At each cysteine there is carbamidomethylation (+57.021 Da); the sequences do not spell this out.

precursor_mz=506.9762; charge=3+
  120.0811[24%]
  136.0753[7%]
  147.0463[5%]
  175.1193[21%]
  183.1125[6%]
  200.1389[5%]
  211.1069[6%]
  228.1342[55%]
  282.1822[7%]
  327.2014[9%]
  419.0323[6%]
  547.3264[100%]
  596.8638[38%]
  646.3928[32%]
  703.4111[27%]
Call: LNVVPVRVPGLAER
Confidence in the match: 0.90
Also possible: nothing close
PTMs: none; Bonds covered: 5 of 13; From protein: Nitrogen assimilation regulatory protein ntrX (ntrX, A0A0H3C963); Residues: 300-313; Organism: Caulobacter vibrioides; Neutral mass: 1517.907 Da
Annotation:
y10²⁺ 547.33
b2 228.13
y11²⁺ 596.86
y12²⁺ 646.39
y13²⁺ 703.41
y1 175.12
b3 327.20
b2-NH3 211.11
a2 200.14

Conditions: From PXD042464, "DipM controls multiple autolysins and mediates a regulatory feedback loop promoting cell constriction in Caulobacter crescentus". Source organism: Caulobacter vibrioides. The sample: strain: NA1000 derivative; material: cells; extract: anti-FLAG co-immunoprecipitation after formaldehyde crosslinking. Peptides were generated by digestion with trypsin. Recorded with HCD fragmentation (instrument: Q Exactive Plus).